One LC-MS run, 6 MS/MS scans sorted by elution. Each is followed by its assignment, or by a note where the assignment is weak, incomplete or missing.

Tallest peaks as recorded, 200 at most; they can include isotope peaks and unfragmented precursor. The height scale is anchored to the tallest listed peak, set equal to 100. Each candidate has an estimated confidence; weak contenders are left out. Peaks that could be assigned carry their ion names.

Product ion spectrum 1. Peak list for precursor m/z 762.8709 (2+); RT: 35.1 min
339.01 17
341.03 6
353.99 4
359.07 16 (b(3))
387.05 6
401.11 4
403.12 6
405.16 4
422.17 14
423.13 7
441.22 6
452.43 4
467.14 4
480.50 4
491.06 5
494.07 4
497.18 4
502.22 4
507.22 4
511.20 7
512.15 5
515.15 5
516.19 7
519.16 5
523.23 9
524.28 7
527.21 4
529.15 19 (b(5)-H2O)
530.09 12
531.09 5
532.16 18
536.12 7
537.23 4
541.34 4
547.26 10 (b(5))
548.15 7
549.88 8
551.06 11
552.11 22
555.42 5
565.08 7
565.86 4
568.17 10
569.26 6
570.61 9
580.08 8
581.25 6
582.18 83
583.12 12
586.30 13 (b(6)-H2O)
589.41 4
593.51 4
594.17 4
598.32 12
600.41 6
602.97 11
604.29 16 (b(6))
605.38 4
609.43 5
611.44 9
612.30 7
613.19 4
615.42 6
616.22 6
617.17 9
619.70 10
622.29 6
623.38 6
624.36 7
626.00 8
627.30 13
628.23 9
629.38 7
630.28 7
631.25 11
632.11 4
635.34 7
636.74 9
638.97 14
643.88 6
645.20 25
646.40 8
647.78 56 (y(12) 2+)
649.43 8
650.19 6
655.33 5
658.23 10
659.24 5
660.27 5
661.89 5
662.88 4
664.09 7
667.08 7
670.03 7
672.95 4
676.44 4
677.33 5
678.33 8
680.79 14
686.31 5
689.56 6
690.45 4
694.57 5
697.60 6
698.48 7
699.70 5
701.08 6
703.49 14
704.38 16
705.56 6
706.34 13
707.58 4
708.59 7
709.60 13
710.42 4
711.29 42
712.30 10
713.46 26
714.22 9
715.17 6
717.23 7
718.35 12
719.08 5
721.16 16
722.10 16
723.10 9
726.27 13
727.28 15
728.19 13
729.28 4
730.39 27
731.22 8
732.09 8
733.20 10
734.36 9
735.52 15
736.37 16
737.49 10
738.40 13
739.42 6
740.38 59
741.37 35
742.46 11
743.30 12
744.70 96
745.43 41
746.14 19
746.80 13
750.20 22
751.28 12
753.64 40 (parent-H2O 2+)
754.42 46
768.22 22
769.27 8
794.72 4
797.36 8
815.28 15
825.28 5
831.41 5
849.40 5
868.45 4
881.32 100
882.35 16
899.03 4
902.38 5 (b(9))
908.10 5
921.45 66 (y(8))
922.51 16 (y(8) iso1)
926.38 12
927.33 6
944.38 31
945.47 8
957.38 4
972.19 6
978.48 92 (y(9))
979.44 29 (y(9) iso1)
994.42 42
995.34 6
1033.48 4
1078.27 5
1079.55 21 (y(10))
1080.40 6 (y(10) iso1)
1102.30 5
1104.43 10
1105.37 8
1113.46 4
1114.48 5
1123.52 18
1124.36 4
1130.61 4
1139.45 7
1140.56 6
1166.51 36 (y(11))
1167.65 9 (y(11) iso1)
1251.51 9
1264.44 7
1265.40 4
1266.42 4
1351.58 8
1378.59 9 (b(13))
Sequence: MVQSTGPSNAEYLK (0.99)
Formula: C65H105N17O23S; Precursor mass error: -1.1 ppm; Bond coverage: 7 of 13; Residues whose order the peaks leave open: M1-V2, P7-N9, A10-L13

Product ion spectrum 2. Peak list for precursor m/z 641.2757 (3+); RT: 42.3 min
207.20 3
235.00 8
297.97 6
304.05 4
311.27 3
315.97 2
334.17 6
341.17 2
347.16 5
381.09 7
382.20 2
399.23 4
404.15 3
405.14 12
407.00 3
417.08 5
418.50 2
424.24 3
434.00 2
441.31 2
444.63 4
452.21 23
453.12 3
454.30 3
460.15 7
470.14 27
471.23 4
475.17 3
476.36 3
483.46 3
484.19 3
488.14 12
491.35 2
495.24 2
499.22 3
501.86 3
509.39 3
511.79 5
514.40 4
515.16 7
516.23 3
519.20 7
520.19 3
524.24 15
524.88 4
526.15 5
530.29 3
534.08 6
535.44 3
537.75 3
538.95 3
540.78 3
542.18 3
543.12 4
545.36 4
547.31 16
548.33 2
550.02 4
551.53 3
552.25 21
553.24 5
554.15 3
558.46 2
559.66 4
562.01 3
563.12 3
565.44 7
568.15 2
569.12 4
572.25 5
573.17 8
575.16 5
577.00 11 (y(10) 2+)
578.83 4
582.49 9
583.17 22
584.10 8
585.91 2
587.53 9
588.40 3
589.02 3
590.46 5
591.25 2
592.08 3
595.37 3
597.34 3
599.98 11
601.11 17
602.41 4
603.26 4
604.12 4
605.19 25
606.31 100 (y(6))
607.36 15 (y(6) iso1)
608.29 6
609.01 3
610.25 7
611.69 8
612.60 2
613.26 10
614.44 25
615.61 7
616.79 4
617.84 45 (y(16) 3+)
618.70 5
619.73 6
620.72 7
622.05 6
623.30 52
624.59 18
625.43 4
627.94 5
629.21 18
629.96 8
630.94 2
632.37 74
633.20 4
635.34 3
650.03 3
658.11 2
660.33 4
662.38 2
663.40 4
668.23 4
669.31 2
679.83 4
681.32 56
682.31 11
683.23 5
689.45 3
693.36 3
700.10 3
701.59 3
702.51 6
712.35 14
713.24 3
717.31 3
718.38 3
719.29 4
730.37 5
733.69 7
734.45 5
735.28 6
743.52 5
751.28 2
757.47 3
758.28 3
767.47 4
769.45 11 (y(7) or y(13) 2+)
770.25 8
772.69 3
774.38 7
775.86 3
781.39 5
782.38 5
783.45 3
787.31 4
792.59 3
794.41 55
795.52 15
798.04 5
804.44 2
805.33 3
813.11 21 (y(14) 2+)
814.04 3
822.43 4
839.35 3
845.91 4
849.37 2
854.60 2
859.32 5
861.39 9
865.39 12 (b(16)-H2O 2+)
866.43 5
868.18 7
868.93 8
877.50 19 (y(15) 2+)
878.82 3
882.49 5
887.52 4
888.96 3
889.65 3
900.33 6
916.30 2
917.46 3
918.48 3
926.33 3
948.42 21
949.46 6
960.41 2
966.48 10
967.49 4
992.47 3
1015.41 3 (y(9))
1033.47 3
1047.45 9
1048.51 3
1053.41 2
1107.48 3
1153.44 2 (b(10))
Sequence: APESAWQHDMYSDASAR (0.99)
Formula: C81H116N24O29S; Precursor mass error: -0.4 ppm; Bond coverage: 7 of 16; Residues whose order the peaks leave open: S4-Q7, D9-M10, S12-R17

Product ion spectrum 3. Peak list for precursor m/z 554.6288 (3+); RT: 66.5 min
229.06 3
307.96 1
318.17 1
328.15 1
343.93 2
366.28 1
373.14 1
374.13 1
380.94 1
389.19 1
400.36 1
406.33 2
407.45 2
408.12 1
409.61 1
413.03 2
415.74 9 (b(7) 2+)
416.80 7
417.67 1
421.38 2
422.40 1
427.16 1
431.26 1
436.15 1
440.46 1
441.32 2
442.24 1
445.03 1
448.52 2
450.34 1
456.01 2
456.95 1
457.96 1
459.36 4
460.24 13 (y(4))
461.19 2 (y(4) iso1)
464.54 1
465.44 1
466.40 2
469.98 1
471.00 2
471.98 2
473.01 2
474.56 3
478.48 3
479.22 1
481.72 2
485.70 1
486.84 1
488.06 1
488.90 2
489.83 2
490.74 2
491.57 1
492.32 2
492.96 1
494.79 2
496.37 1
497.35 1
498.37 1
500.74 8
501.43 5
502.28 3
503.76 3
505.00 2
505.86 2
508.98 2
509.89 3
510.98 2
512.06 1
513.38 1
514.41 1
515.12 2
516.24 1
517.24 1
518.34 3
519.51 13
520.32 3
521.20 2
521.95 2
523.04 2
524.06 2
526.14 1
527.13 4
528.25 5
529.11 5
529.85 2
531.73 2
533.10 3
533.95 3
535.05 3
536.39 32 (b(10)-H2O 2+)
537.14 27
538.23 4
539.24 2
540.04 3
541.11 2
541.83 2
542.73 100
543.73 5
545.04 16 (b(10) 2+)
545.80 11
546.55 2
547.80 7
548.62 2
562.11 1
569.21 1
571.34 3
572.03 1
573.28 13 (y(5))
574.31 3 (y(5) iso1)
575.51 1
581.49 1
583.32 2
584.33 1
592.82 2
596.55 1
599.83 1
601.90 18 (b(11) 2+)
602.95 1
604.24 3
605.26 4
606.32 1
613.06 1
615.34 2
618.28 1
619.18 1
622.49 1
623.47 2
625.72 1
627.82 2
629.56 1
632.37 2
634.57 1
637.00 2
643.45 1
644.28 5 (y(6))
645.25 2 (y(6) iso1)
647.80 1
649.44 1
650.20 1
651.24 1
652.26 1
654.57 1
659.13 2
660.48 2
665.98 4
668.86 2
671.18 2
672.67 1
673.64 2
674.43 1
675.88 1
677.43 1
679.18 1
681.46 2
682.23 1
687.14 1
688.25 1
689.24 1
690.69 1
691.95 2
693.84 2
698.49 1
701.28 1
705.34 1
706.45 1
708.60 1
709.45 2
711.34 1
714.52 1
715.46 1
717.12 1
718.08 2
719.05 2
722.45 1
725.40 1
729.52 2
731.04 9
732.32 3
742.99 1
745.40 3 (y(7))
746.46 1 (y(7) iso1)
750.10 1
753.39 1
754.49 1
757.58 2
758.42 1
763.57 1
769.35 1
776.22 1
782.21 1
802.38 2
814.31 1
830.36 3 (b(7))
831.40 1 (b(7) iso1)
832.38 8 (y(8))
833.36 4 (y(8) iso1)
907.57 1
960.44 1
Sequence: QFIDQVVSTALPESK (0.90)
Formula: C74H120N18O25; Precursor mass error: -1.6 ppm; Bond coverage: 5 of 14; Residues whose order the peaks leave open: Q1-V7, P12-K15

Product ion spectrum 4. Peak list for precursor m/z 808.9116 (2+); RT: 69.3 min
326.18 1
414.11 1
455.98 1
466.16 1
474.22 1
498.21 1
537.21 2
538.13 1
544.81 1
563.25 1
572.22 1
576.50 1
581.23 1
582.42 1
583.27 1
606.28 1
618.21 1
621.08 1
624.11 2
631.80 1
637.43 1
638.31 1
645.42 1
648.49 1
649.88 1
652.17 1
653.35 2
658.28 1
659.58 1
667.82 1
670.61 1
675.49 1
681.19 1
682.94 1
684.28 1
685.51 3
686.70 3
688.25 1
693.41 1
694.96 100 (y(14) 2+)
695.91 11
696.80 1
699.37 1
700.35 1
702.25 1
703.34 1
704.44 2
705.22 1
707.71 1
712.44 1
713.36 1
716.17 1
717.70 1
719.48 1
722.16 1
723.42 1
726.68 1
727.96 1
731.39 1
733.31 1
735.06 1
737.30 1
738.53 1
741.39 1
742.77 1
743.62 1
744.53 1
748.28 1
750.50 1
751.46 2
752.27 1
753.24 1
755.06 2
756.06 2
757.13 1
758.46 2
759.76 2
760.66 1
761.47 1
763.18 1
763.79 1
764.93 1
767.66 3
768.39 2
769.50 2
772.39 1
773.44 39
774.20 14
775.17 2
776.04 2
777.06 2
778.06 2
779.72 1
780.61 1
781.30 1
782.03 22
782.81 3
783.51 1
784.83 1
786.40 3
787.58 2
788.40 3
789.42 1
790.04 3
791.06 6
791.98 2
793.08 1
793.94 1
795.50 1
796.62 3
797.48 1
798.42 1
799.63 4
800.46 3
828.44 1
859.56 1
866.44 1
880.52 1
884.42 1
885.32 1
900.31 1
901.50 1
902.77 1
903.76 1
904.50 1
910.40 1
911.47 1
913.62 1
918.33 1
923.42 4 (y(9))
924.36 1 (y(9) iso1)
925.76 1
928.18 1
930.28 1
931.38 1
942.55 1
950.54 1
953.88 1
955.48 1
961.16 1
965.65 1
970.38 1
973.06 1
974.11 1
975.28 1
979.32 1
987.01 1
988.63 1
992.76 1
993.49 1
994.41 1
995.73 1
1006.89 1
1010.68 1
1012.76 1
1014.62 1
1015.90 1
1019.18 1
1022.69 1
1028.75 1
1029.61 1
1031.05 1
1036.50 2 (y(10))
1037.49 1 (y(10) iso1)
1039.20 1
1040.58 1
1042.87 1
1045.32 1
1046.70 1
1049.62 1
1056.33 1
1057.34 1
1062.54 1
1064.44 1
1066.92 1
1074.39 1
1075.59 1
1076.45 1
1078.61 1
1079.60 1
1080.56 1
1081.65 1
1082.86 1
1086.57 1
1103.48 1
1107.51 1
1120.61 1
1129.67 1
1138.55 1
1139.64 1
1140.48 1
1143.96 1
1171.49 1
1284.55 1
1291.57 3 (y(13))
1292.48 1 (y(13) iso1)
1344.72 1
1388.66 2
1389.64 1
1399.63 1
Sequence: DLPPSAIGELSGFDAK (0.45); else DIPPSAIGELSGFDAK (0.45)
The sequence fits with Ile and with Leu.

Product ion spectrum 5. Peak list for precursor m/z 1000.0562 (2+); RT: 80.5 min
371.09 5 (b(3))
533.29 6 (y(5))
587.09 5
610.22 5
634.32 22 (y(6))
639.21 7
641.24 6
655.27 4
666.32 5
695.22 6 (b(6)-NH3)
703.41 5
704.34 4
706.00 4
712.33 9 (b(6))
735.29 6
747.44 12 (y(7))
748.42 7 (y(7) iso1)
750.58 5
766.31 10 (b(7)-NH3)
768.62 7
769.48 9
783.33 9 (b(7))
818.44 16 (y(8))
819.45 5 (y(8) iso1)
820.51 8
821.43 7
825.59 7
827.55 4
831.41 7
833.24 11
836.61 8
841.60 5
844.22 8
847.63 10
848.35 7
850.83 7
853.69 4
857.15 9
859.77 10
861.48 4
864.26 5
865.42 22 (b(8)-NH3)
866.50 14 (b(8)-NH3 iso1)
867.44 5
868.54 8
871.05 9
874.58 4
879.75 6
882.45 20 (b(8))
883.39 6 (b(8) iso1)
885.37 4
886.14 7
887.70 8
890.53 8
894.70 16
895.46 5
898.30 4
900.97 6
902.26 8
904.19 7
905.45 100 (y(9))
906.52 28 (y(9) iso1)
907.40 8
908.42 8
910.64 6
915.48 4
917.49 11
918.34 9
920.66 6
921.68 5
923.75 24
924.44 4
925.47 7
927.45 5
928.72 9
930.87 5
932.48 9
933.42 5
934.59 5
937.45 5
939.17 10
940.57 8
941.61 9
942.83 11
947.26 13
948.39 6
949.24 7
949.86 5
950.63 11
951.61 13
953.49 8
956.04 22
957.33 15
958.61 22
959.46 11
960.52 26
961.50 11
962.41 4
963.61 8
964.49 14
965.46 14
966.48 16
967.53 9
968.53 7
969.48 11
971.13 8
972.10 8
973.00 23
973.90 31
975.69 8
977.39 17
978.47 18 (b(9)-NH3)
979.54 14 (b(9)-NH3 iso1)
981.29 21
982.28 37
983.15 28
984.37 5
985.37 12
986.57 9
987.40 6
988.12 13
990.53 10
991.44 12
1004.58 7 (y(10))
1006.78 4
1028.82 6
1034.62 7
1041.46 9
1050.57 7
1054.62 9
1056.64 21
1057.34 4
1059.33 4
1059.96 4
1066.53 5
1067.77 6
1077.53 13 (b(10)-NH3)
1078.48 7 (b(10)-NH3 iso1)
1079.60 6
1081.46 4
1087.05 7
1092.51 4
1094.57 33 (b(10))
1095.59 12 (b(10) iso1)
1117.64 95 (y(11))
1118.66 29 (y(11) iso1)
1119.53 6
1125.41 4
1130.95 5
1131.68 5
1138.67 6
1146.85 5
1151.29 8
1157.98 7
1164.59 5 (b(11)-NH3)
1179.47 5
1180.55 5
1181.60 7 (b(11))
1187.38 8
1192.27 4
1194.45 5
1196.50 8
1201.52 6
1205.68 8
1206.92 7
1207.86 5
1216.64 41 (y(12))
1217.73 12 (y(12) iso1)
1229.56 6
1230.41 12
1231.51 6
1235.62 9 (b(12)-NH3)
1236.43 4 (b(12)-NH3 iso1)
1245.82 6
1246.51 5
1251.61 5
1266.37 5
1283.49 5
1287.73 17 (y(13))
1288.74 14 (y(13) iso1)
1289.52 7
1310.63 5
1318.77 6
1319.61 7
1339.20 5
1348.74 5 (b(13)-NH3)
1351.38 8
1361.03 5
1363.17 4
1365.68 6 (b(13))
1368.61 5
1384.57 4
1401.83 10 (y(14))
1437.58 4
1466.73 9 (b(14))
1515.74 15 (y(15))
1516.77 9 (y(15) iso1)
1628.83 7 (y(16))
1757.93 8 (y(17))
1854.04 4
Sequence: LQELNNAVLVSALTGDLTK (0.99)
Formula: C87H151N23O30; Precursor mass error: -0.9 ppm; Bond coverage: 13 of 18; Residues whose order the peaks leave open: L1-Q2, G15-K19

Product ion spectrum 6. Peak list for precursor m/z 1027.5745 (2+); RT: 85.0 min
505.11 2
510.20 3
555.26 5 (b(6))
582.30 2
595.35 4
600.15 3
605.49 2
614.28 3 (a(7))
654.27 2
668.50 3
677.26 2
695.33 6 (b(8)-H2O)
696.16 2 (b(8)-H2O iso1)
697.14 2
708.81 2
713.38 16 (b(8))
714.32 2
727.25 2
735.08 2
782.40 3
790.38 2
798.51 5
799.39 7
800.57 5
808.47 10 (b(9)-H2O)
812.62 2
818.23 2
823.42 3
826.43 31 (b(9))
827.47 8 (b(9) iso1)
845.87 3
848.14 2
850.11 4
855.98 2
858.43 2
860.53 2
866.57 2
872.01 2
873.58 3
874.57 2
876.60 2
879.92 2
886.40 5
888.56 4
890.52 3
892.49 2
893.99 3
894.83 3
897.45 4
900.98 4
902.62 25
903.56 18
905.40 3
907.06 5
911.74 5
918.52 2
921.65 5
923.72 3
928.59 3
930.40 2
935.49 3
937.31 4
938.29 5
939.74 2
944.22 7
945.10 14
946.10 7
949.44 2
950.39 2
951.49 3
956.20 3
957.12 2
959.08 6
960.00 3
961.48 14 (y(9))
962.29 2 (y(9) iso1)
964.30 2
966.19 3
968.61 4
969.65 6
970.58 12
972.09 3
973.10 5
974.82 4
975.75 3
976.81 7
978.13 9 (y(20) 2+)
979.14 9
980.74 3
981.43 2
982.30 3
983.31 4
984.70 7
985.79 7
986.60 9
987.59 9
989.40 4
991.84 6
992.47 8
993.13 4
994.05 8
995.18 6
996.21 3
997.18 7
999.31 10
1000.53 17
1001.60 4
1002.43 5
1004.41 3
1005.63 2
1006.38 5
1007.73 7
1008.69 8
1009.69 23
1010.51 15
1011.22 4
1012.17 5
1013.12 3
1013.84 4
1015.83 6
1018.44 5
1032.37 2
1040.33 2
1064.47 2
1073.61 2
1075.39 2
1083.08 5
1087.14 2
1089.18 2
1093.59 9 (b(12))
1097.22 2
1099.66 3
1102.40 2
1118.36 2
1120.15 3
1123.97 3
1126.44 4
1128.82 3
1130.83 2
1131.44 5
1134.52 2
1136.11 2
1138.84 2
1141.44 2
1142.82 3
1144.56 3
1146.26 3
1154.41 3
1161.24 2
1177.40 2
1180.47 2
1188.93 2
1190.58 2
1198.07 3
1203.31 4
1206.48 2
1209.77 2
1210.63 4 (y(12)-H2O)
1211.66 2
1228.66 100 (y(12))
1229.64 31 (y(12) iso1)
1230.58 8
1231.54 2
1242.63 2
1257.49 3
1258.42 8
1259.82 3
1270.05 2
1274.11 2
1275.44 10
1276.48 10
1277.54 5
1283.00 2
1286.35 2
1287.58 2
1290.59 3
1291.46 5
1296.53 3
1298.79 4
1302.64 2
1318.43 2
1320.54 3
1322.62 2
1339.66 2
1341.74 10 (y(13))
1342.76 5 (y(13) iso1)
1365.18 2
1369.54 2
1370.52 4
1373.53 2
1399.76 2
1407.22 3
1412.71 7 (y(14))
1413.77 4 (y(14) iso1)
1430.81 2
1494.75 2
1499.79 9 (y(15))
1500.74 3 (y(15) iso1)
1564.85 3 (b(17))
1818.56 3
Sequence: VIGGDISAIPGISAALEETIK (0.90)
Formula: C91H156N22O31; Precursor mass error: +1.8 ppm; Bond coverage: 7 of 20; Residues whose order the peaks leave open: I2-I6, P10-I12, S13-E17, E18-K21

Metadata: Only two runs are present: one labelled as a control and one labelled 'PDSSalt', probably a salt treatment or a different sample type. The peptides result from digestion with trypsin. MS2 fragmentation method: CID. Fragment m/z values are accurate only to about 0.5.